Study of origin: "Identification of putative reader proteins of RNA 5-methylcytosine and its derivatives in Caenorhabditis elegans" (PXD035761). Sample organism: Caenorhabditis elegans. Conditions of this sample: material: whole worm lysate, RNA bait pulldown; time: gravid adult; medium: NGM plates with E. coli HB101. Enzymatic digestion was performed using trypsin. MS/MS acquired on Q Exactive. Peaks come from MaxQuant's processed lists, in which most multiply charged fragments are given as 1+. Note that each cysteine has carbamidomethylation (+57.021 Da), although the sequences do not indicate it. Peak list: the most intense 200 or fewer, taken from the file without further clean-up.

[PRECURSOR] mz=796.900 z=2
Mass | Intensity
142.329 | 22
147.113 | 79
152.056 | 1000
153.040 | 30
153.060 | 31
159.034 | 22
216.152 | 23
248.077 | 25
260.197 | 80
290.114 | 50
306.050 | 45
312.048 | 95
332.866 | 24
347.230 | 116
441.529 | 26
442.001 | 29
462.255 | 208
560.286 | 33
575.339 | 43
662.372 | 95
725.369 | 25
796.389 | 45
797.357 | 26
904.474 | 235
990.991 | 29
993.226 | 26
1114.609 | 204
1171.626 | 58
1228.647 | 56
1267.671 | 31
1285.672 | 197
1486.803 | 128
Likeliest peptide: GSYGGGPINQSIN[+0.9840]SIK
Match confidence: 0.99
Modifications: deamidation on N13
Chemical formula: C68H109N19O25
Theoretical neutral mass: 1591.7842 Da
Protein's organism: Caenorhabditis elegans
Measured neutral mass: 1591.785 Da
Residues the ladder does not order: G1-Y3, P7-I8, N9-Q10
Identified fragments:
ion	m/z
y1	147.11
y2	260.20
b3-H2O	290.11
y3	347.23
y4	462.26
y5	575.34
y6	662.37
y8	904.47
y10	1114.61
y11	1171.63
y12	1228.65
y13-H2O	1267.67
y13	1285.67